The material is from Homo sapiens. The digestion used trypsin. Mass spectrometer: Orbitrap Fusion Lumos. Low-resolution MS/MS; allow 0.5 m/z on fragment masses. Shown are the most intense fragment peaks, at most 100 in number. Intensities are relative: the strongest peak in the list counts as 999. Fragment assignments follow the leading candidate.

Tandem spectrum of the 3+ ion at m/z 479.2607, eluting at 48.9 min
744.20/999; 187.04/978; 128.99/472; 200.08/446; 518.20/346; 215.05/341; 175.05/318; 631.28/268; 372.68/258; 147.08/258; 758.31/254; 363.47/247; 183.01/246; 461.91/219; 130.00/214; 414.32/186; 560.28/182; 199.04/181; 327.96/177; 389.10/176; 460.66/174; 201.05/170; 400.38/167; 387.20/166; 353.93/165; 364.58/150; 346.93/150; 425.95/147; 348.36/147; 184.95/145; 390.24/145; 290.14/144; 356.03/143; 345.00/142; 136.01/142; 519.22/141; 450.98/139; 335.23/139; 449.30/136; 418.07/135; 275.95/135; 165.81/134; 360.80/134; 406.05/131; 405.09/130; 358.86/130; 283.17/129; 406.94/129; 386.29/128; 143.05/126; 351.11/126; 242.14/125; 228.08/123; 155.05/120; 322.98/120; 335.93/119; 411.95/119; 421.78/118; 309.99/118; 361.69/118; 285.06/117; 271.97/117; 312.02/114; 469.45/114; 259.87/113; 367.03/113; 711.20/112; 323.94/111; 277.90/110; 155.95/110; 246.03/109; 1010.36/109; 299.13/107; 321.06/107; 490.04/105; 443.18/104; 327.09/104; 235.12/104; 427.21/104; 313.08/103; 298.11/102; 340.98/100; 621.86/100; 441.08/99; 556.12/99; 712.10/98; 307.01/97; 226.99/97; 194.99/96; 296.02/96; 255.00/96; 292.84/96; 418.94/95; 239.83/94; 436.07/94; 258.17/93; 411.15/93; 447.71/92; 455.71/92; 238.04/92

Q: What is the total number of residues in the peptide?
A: The peptide has 13 residues.

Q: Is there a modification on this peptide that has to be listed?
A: No reportable modification.

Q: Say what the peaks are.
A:
147.08 → y1
389.10 → y3
200.08 → b2
427.21 → b4
128.99 → y1-18
299.13 → b3 or b6^2

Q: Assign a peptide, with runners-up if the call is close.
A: AQVQGLQGHQLEK
Confidence: 0.99

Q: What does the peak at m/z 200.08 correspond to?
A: The ion b2 gives the peak at m/z 200.08; it corresponds to the first 2 residues (AQ), charge 1+.

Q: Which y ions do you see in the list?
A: y1 and y3.

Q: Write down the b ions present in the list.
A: b2 and b4.

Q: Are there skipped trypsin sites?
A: Count: 0.